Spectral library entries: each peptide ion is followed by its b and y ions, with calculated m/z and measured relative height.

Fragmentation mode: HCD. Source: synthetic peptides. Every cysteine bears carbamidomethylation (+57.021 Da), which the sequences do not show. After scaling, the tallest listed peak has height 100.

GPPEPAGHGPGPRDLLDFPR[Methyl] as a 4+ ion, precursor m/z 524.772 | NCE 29
* 572.6374 / 100 (y16+++)
* 858.4525 / 90 (y16++)
* 648.0025 / 50 (y18+++)
* 155.0815 / 25 (b2)
* 433.2558 / 14 (y3)
* 677.3673 / 14 (y12++)
* 774.4075 / 12 (y14++)
* 774.8995 / 9 (b16++)
* 809.9261 / 9 (y15++)
* 648.8566 / 7 (y11++)
* 615.6516 / 4 (y17+++)
* 636.6515 / 4 (b19+++)
* 745.8968 / 4 (y13++)
* 922.9738 / 4 (y17++)
* 516.9354 / 3 (b16+++)
* 540.2864 / 3 (y15+++)
* 252.1343 / 2 (b3)
* 381.1768 / 2 (b4)
* 497.6003 / 2 (y13+++)
* 516.6074 / 2 (y14+++)

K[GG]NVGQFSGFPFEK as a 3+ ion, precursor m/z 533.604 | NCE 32
* 520.2766 / 100 (y4)
* 811.3985 / 57 (y7)
* 724.3665 / 53 (y6)
* 641.3365 / 47 (b5)
* 958.4669 / 19 (y8)
* 456.2565 / 18 (b3)
* 513.2780 / 16 (b4)
* 667.3450 / 15 (y5)
* 357.1881 / 12 (b2)
* 276.1554 / 11 (y2)
* 147.1128 / 10 (y1)
* 788.4050 / 10 (b6)
* 260.6419 / 9 (y4++)
* 423.2238 / 9 (y3)
* 932.4584 / 5 (b8)
* 321.1719 / 4 (b5++)
* 334.1761 / 4 (y5++)
* 438.2221 / 3 (b7++)
* 257.1426 / 2 (b4++)
* 228.6319 / 1 (b3++)
* 394.7061 / 1 (b6++)
* 466.7329 / 1 (b8++)
* 875.4370 / 1 (b7)
* 1143.5470 / 1 (y10)

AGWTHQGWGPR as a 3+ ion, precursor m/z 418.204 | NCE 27
* 591.2836 / 100 (y10++)
* 469.7332 / 74 (y8++)
* 419.2094 / 63 (y7++)
* 700.3525 / 51 (y6)
* 572.2939 / 37 (y5)
* 562.7728 / 36 (y9++)
* 329.1932 / 31 (y3)
* 129.0659 / 23 (b2)
* 837.4114 / 21 (y7)
* 938.4591 / 14 (y8)
* 515.2725 / 8 (y4)
* 272.1717 / 7 (y2)
* 553.2518 / 5 (b5)
* 175.1190 / 4 (y1)
* 315.1452 / 3 (b3)
* 258.1399 / 1 (y4++)

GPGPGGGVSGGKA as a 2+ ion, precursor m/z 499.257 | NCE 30
* 843.4319 / 100 (y11)
* 393.7089 / 99 (y10++)
* 470.7460 / 54 (y12++)
* 422.2196 / 47 (y11++)
* 786.4105 / 46 (y10)
* 155.0815 / 45 (b2)
* 689.3577 / 39 (y9)
* 212.1030 / 37 (b3)
* 419.2249 / 23 (y5)
* 632.3362 / 21 (y8)
* 780.3635 / 15 (b11)
* 366.1772 / 13 (b5)
* 575.3148 / 13 (y7)
* 332.1928 / 12 (y4)
* 218.1499 / 8 (y2)
* 579.2885 / 8 (b8)
* 666.3206 / 8 (b9)
* 309.1557 / 5 (b4)
* 423.1987 / 5 (b6)
* 454.7329 / 5 (b12++)
* 518.2933 / 5 (y6)
* 723.3420 / 5 (b10)
* 275.1714 / 4 (y3)
* 480.2201 / 3 (b7)

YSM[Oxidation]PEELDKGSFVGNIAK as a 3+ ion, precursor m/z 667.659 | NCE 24
* 802.4199 / 100 (y15++)
* 875.9376 / 16 (y16++)
* 919.4537 / 12 (y17++)
* 398.1380 / 10 (b3)
* 251.1026 / 6 (b2)
* 892.4887 / 5 (y9)
* 502.2984 / 4 (y5)
* 689.3723 / 4 (y13++)
* 624.8510 / 3 (y12++)
* 147.1128 / 2 (y1)
* 218.1499 / 2 (y2)
* 510.7955 / 2 (y10++)
* 601.3668 / 2 (y6)
* 748.4352 / 2 (y7)
* 753.8936 / 2 (y14++)
* 835.4672 / 2 (y8)
* 568.3090 / 1 (y11++)